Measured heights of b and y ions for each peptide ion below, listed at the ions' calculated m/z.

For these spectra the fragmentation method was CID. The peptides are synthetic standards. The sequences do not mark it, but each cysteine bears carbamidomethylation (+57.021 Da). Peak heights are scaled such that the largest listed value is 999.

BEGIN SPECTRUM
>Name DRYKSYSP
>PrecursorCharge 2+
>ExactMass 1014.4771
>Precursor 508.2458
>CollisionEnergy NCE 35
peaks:
    (203.103 80) "y2+"
    (272.135 80) "b2+"
    (325.666 40) "b5++"
    (366.166 20) "y3+"
    (372.682 30) "y6++"
    (407.198 100) "b6++"
    (435.199 80) "b3+"
    (450.732 999) "y7++"
    (453.198 70) "y4+"
    (563.294 110) "b4+"
    (650.326 80) "b5+"
    (744.356 40) "y6+"
    (813.389 180) "b6+"
    (900.421 230) "b7+"
END SPECTRUM

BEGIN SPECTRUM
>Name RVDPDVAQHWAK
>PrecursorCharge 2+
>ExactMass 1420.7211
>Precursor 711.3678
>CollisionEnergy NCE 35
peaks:
    (256.177 30) "b2+"
    (371.204 809) "b3+"
    (377.198 20) "b7++"
    (404.229 90) "y3+"
    (509.757 230) "b9++"
    (541.288 70) "y4+"
    (583.283 340) "b5+"
    (583.783 60) "y10++"
    (602.797 410) "b10++"
    (638.315 659) "b11++"
    (669.347 40) "y5+"
    (682.352 70) "b6+"
    (740.384 50) "y6+"
    (753.389 50) "b7+"
    (839.452 250) "y7+"
    (881.448 260) "b8+"
    (1018.506 230) "b9+"
    (1051.532 999) "y9+"
    (1166.559 10) "y10+"
    (1204.586 50) "b10+"
    (1265.627 10) "y11+"
    (1275.623 20) "b11+"
END SPECTRUM

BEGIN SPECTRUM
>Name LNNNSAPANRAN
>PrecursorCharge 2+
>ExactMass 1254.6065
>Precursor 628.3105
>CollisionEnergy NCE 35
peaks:
    (228.134 20) "b2+"
    (360.199 40) "y3+"
    (456.220 40) "b4+"
    (474.242 40) "y4+"
    (514.747 90) "y10++"
    (526.765 50) "b10++"
    (543.252 60) "b5+"
    (545.279 100) "y5+"
    (562.284 290) "b11++"
    (571.768 60) "y11++"
    (614.289 190) "b6+"
    (642.332 999) "y6+"
    (713.369 200) "y7+"
    (800.401 110) "y8+"
    (896.422 20) "b9+"
    (914.444 40) "y9+"
    (1028.487 30) "y10+"
    (1052.523 20) "b10+"
END SPECTRUM

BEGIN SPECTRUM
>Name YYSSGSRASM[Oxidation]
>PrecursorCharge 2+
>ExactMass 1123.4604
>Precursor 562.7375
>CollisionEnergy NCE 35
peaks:
    (166.053 30) "y1+"
    (253.085 80) "y2+"
    (324.122 20) "y3+"
    (327.134 340) "b2+"
    (399.674 40) "y8++"
    (414.166 120) "b3+"
    (480.223 60) "y4+"
    (481.206 40) "y9++"
    (501.198 20) "b4+"
    (624.277 160) "y6+"
    (711.309 190) "y7+"
    (798.341 999) "y8+"
    (801.353 50) "b7+"
    (872.390 90) "b8+"
    (959.422 100) "b9+"
    (961.404 20) "y9+"
END SPECTRUM

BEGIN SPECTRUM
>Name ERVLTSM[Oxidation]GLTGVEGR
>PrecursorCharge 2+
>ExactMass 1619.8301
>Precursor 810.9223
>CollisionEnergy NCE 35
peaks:
    (232.140 102) "y2+"
    (286.151 51) "b2+"
    (361.183 26) "y3+"
    (385.219 128) "b3+"
    (460.251 26) "y4+"
    (498.303 128) "b4+"
    (511.750 51) "y10++"
    (517.273 128) "y5+"
    (552.790 51) "b10++"
    (581.300 26) "b11++"
    (599.351 77) "b5+"
    (618.321 102) "y6+"
    (630.834 26) "b12++"
    (668.350 26) "y13++"
    (686.383 51) "b6+"
    (695.356 51) "b13++"
    (723.867 51) "b14++"
    (731.405 77) "y7+"
    (746.401 999) "y14++"
    (788.426 384) "y8+"
    (833.419 51) "b7+"
    (890.440 26) "b8+"
    (935.461 51) "y9+"
    (1003.524 77) "b9+"
    (1022.494 128) "y10+"
    (1104.572 51) "b10+"
    (1123.541 102) "y11+"
    (1161.593 51) "b11+"
    (1236.625 51) "y12+"
    (1260.662 77) "b12+"
    (1335.694 102) "y13+"
    (1389.704 307) "b13+"
    (1446.726 77) "b14+"
END SPECTRUM